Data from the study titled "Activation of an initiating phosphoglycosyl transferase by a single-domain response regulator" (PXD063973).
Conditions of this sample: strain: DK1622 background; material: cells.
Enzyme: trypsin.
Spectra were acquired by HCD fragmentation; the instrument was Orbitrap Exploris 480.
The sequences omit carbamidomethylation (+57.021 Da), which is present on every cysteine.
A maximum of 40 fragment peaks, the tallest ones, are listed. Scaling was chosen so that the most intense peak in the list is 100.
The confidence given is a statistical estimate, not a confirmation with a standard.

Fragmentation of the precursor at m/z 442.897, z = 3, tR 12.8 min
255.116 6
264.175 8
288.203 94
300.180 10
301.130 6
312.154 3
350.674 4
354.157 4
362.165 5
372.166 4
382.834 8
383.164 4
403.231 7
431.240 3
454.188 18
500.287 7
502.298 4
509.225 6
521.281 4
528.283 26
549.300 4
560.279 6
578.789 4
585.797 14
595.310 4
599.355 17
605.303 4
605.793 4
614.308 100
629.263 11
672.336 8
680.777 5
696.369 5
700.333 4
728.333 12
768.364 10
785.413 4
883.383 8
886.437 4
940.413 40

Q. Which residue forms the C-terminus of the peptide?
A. It is arginine (R).

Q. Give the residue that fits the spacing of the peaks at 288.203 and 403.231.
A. The peaks are 115.028 apart, matching aspartate (D) with residue mass 115.027.

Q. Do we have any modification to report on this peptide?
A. No modification to report.

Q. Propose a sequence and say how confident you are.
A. VGDNRGEPVDIR
Estimated probability: 99%
Could also be: none

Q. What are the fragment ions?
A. 288.203 is y2; 300.180 is y5++; 312.154 is internal PVD; 403.231 is y3; 502.298 is y4; 528.283 is y9++; 585.797 is y10++; 599.355 is y5; 605.303 is y11-H2O++; 605.793 is y11-NH3++; 614.308 is y11++; 728.333 is b7; 785.413 is y7

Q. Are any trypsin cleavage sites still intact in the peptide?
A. 1 in total, after R5.